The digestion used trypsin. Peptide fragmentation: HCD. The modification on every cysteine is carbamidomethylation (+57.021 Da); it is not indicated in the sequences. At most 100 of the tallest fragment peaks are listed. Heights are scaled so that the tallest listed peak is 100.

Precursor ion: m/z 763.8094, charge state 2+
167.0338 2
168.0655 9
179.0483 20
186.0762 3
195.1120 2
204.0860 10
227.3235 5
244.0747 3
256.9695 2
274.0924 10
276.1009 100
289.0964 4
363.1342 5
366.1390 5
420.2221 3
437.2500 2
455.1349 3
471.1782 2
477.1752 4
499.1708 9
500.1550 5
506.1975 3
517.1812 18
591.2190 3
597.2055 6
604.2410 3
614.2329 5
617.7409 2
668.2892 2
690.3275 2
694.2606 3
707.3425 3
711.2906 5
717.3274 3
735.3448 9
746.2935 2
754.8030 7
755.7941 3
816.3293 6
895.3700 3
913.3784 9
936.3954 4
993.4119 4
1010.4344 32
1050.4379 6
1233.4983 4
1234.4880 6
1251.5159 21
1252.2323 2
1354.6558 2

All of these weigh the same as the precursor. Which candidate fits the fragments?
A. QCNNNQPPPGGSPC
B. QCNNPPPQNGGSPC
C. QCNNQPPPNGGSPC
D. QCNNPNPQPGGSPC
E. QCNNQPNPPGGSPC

Option: B; peptide: QCNNPPPQNGGSPC.

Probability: 99%
Assignments:
mz,ion
179.05,y1
276.10,y2
363.13,y3
477.18,y5
591.22,y6
816.33,y8
913.38,y9
1010.43,y10
289.10,b2
517.18,b4
614.23,b5
711.29,b6
936.40,b8
1050.44,b9
1251.52,b12
895.37,y9-H2O
993.41,y10-NH3
499.17,b4-H2O
500.16,b4-NH3
597.21,b5-NH3
694.26,b6-NH3
1233.50,b12-H2O
1234.49,b12-NH3
754.80,precursor-H2O++
195.11,int(PP)
420.22,int(PPPQ)